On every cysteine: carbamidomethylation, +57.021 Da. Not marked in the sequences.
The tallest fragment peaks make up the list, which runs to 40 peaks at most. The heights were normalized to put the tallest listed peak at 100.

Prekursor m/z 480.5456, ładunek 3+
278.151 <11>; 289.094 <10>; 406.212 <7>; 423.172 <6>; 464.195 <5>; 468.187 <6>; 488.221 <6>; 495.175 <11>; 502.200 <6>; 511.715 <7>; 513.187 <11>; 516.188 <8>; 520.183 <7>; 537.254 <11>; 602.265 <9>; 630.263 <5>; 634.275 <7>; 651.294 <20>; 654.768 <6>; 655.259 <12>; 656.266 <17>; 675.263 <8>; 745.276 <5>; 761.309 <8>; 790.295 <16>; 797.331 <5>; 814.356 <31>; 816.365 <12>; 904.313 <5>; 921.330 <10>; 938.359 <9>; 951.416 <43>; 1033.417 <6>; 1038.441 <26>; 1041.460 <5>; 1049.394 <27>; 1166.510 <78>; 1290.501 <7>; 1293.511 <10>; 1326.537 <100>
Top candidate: ICGASHYNMQMK
Probability: 99%
Chemical formula: C59H94N18O18S3
Precursor mass error: -0.4 ppm
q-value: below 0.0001
Assigned peaks:
278.151 <11> <y2>; 289.094 <10> <int. CGA>; 406.212 <7> <y3>; 423.172 <6> <unassigned>; 464.195 <5> <unassigned>; 468.187 <6> <unassigned>; 488.221 <6> <unassigned>; 495.175 <11> <unassigned>; 502.200 <6> <int. SHYN>; 511.715 <7> <unassigned>; 513.187 <11> <unassigned>; 516.188 <8> <unassigned>; 520.183 <7> <unassigned>; 537.254 <11> <y4>; 602.265 <9> <unassigned>; 630.263 <5> <unassigned>; 634.275 <7> <y5-NH3>; 651.294 <20> <y5>; 654.768 <6> <y11-H2O^2>; 655.259 <12> <y11-NH3^2>; 656.266 <17> <unassigned>; 675.263 <8> <unassigned>; 745.276 <5> <unassigned>; 761.309 <8> <unassigned>; 790.295 <16> <unassigned>; 797.331 <5> <y6-NH3>; 814.356 <31> <y6>; 816.365 <12> <unassigned>; 904.313 <5> <unassigned>; 921.330 <10> <unassigned>; 938.359 <9> <unassigned>; 951.416 <43> <y7>; 1033.417 <6> <unassigned>; 1038.441 <26> <y8>; 1041.460 <5> <unassigned>; 1049.394 <27> <unassigned>; 1166.510 <78> <y10>; 1290.501 <7> <unassigned>; 1293.511 <10> <b11>; 1326.537 <100> <y11>

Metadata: Sampled organism(s): Flavobacterium johnsoniae. Recorded for this sample: medium: CYE medium. Proteins were digested with trypsin. Spectra from timsTOF Pro.